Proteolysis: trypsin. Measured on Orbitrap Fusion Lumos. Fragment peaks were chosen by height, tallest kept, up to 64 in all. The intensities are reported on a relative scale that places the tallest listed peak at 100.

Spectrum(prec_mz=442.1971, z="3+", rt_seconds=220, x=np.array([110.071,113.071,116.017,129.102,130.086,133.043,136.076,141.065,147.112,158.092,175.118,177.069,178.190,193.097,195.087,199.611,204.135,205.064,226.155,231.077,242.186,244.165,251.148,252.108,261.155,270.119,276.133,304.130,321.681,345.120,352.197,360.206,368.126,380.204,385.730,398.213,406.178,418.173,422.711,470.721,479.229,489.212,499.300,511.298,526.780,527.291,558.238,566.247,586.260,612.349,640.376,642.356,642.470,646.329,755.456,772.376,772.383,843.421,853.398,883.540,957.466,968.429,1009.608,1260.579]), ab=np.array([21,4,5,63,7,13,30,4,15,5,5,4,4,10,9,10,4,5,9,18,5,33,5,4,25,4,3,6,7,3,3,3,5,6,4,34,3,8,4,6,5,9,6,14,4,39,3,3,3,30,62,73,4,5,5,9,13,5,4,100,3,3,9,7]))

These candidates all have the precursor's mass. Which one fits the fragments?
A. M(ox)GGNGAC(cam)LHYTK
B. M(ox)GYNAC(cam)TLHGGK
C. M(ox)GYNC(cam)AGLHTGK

M(ox)GYNAC(cam)TLHGGK, choice B.

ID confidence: 99%
Fragment matches: 110.07 [immonium H], 129.10 [y1-H2O], 130.09 [y1-NH3], 133.04 [immonium C(cam)], 136.08 [immonium Y], 141.07 [b2-CH4SO], 147.11 [y1], 177.07 [a2], 199.61 [y4++], 204.14 [y2], 205.06 [b2], 252.11 [int HGG], 261.16 [y3], 304.13 [b3-CH4SO], 352.20 [int TLH], 368.13 [b3], 380.20 [y4-H2O], 398.21 [y4], 418.17 [b4-CH4SO], 470.72 [y9-NH3++], 479.23 [y9++], 489.21 [b5-CH4SO], 511.30 [y5], 612.35 [y6], 772.38 [y7], 843.42 [y8], 957.47 [y9]